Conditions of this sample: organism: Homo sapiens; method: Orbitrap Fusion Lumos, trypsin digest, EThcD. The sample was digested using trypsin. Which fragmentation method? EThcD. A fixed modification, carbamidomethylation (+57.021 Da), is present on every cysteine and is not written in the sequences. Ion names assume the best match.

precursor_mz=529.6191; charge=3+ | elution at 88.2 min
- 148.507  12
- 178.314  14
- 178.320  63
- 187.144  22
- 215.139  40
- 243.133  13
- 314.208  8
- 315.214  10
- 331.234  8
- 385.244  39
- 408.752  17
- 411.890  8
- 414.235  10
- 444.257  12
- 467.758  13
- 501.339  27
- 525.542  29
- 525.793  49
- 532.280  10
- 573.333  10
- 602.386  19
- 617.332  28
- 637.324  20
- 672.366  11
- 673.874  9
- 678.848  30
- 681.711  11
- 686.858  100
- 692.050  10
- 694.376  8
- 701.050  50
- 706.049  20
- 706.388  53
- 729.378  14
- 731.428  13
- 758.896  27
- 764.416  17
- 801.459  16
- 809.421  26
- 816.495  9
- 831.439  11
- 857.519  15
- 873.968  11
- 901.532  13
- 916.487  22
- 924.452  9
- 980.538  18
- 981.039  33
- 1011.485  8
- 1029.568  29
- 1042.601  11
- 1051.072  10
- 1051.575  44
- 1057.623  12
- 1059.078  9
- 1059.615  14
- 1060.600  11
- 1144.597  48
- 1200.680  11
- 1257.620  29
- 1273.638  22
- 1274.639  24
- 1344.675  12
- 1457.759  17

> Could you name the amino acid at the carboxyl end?
Lysine, written K.

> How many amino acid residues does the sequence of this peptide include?
Number of residues: 14.

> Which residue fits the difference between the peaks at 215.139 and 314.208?
Taking the difference yields 99.069, in agreement with valine (V), residue mass 99.068.

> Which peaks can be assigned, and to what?
331.23  y3 +ALK
1273.64  y11
637.32  y11++
686.86  y12++ +V
315.21  z3 +ALK
444.26  z4 +E
672.37  z6 +LD
924.45  z8 +HD
1011.49  z9 +S
1257.62  z11 +FV
678.85  z12++ +V
215.14  b2 +TI
314.21  b3 +V
801.46  c7
916.49  c8 +D
1029.57  c9 +L
1144.60  c10 +D
1344.68  c12 +EA
1457.76  c13 +L
729.38  c13++
187.14  a2
1274.64  y11 13C

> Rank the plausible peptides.
1. TIVFVSHDLDEALK: 0.99

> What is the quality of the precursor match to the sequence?
Calculation gives m/z 529.6190, hence an error of +0.2 ppm.

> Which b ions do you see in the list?
b2 and b3.

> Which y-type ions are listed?
y3, y11 and y12.